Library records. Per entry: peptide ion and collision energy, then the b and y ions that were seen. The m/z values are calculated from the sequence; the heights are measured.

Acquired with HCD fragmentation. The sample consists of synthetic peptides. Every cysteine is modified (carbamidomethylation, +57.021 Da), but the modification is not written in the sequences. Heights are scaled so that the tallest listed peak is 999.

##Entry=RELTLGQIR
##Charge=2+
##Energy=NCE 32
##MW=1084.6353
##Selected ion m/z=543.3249
175.12 (999) <y1>;
286.15 (140) <b2>;
288.20 (60) <y2>;
335.70 (100) <b6^2+>;
344.21 (70) <y6^2+>;
399.24 (110) <b3>;
399.73 (50) <b7^2+>;
416.26 (40) <y3>;
473.28 (190) <y4>;
500.28 (200) <b4>;
586.37 (220) <y5>;
613.37 (460) <b5>;
670.39 (360) <b6>;
687.41 (360) <y6>;
798.45 (929) <b7>;
800.50 (619) <y7>;
911.53 (450) <b8>;
929.54 (769) <y8>
//

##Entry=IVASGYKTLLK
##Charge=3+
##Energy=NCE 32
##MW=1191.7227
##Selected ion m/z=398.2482
147.11 (739) <y1>;
187.14 (40) <y3^2+>;
213.16 (260) <b2>;
260.20 (300) <y2>;
301.72 (20) <y5^2+>;
371.23 (20) <b4>;
373.28 (120) <y3>;
383.25 (80) <y6^2+>;
411.76 (320) <y7^2+>;
455.27 (999) <y8^2+>;
474.33 (390) <y4>;
490.79 (719) <y9^2+>;
540.33 (180) <y10^2+>;
602.42 (350) <y5>;
719.41 (20) <b7>;
765.49 (160) <y6>;
820.46 (70) <b8>;
822.51 (420) <y7>;
909.54 (599) <y8>;
933.54 (20) <b9>;
980.58 (210) <y9>
//

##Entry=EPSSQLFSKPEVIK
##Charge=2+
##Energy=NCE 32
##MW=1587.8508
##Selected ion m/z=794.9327
147.11 (390) <y1>;
227.10 (180) <b2>;
260.20 (360) <y2>;
314.13 (30) <b3>;
359.27 (150) <y3>;
401.17 (30) <b4>;
474.28 (30) <y8^2+>;
488.31 (40) <y4>;
529.23 (90) <b5>;
530.82 (50) <y9^2+>;
585.36 (999) <y5>;
594.85 (40) <y10^2+>;
638.37 (140) <y11^2+>;
642.31 (110) <b6>;
665.34 (20) <b12^2+>;
681.89 (130) <y12^2+>;
713.46 (230) <y6>;
730.41 (330) <y13^2+>;
789.38 (60) <b7>;
800.49 (669) <y7>;
876.41 (20) <b8>;
947.56 (969) <y8>;
1004.50 (50) <b9>;
1060.64 (589) <y9>;
1101.56 (10) <b10>;
1188.70 (120) <y10>;
1230.60 (20) <b11>;
1275.73 (110) <y11>;
1329.67 (40) <b12>;
1362.76 (150) <y12>;
1442.75 (30) <b13>
//

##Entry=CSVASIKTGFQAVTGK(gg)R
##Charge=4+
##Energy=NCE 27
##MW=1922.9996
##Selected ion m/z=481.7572
175.12 (40) <y1>;
237.64 (10) <y3^2+>;
248.07 (60) <b2>;
288.17 (90) <y4^2+>;
337.70 (40) <y5^2+>;
347.14 (80) <b3>;
417.26 (50) <y2>;
418.18 (70) <b4>;
452.73 (20) <b9^2+>;
474.28 (260) <y3>;
505.21 (30) <b5>;
526.27 (70) <b10^2+>;
575.33 (999) <y4>;
590.29 (160) <b11^2+>;
618.29 (50) <b6>;
625.81 (100) <b12^2+>;
674.39 (210) <y5>;
745.43 (110) <y6>;
847.43 (20) <b8>;
1051.52 (20) <b10>
//

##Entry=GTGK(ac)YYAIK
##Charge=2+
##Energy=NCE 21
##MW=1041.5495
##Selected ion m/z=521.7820
147.11 (380) <y1>;
159.08 (370) <b2>;
260.20 (130) <y2>;
329.18 (10) <y5^2+>;
331.23 (210) <y3>;
386.20 (220) <b4>;
414.24 (50) <y6^2+>;
442.75 (889) <y7^2+>;
493.27 (290) <y8^2+>;
494.30 (240) <y4>;
549.27 (90) <b5>;
657.36 (699) <y5>;
712.33 (50) <b6>;
783.37 (50) <b7>;
827.47 (140) <y6>;
884.49 (999) <y7>;
896.45 (180) <b8>
//

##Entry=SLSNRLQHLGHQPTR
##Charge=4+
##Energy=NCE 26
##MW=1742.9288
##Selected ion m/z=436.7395
175.12 (30) <y1>;
187.11 (20) <y3^2+>;
201.12 (70) <b2>;
319.67 (20) <y5^2+>;
348.18 (20) <y6^2+>;
373.22 (150) <y3>;
404.72 (50) <y7^2+>;
415.23 (30) <b11^3+>;
468.75 (10) <b8^2+>;
473.25 (40) <y8^2+>;
486.27 (30) <y12^3+>;
501.28 (50) <y4>;
515.28 (999) <y13^3+>;
552.97 (90) <y14^3+>;
622.34 (40) <b11^2+>;
638.34 (20) <y5>;
695.36 (80) <y6>;
799.44 (10) <b7>;
808.44 (20) <y7>
//

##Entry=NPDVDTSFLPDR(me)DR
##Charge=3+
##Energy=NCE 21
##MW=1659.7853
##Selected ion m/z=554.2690
212.10 (205) <b2>;
327.13 (51) <b3>;
336.67 (128) <y5^2+>;
393.22 (103) <y6^2+>;
426.20 (103) <b4>;
466.75 (128) <y7^2+>;
510.27 (307) <y8^2+>;
560.79 (512) <y9^2+>;
618.30 (999) <y10^2+>;
667.84 (589) <y11^2+>;
725.35 (871) <y12^2+>;
773.88 (154) <y13^2+>
//

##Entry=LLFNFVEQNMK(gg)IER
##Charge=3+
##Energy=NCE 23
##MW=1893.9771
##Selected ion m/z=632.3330
175.12 (30) <y1>;
227.18 (260) <b2>;
304.16 (20) <y2>;
374.24 (40) <b3>;
417.25 (40) <y3>;
452.74 (20) <y6^2+>;
488.29 (30) <b4>;
516.77 (30) <y7^2+>;
581.29 (60) <y8^2+>;
630.82 (160) <y9^2+>;
635.36 (20) <b5>;
659.38 (40) <y4>;
704.36 (100) <y10^2+>;
761.38 (270) <y11^2+>;
790.42 (20) <y5>;
834.91 (999) <y12^2+>;
891.45 (110) <y13^2+>;
904.47 (30) <y6>;
1032.53 (20) <y7>;
1161.57 (40) <y8>
//

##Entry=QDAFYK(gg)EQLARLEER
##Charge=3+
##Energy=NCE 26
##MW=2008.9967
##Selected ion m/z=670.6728
175.12 (40) <y1>;
244.09 (140) <b2>;
304.16 (120) <y2>;
315.13 (110) <b3>;
351.70 (20) <y5^2+>;
387.22 (30) <y6^2+>;
443.76 (40) <y7^2+>;
462.20 (30) <b4>;
507.79 (110) <y8^2+>;
546.29 (20) <y4>;
572.31 (320) <y9^2+>;
693.38 (619) <y10^2+>;
774.91 (999) <y11^2+>;
848.44 (529) <y12^2+>;
883.96 (509) <y13^2+>;
941.48 (190) <y14^2+>
//